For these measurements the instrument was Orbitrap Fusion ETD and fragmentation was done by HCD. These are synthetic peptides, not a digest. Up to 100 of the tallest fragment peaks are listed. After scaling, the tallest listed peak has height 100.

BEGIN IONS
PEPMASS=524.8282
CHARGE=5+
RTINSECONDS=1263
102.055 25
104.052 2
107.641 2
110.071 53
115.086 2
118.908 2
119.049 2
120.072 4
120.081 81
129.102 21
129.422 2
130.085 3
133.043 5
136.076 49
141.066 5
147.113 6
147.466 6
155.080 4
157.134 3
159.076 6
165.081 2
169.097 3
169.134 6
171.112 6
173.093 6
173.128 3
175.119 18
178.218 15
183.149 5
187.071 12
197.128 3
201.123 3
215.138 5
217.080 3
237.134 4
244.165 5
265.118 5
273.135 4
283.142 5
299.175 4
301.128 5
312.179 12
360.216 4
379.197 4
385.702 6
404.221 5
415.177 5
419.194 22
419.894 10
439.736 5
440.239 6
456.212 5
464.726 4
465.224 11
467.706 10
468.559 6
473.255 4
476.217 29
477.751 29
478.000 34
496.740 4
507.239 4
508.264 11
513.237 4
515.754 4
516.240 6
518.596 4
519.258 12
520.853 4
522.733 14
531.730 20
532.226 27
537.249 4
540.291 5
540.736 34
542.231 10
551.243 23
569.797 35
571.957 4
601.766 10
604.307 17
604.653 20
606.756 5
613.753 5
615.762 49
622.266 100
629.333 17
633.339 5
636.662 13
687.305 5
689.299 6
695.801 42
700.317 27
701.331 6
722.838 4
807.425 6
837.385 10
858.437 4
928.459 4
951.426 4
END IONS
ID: HYKPVC[Carbamidomethyl]GSDGEFYENHC[Carbamidomethyl]EVHR
Confidence: near certain, 99%
Modified residues: carbamidomethylation on C6 and carbamidomethylation on C17
Theoretical neutral mass: 2619.1019 Da
Explained intensity: 63%
Order taken from the database: H1-Y2, K3-S8, E18-V19
Annotated peaks: y1 (175.119); y2 (312.179); y4 (540.291); y5 (700.317); y6 (837.385); y6^2 (419.194); y7 (951.426); y7^2 (476.217); y8^2 (540.736); y9^2 (622.266); y9^3 (415.177); y10^2 (695.801); b2 (301.128); b8^2 (465.224); b9^2 (522.733); b10^2 (551.243); b11^2 (615.762); b12^2 (689.299); y7-NH3^2 (467.706); y8-H2O^2 (531.730); y8-NH3^2 (532.226); y9-NH3^2 (613.753); b4-H2O (508.264); b8-H2O^2 (456.212); b10-H2O^2 (542.231); b11-H2O^2 (606.756); a2 (273.135); int. GE-CO (159.076); int. PV-CO (169.134); int. GE (187.071); int. PV (197.128); int. VH (237.134); immonium E (102.055); immonium H (110.071); immonium F (120.081); immonium C(cam) (133.043); immonium Y (136.076); y5 isotope (701.331)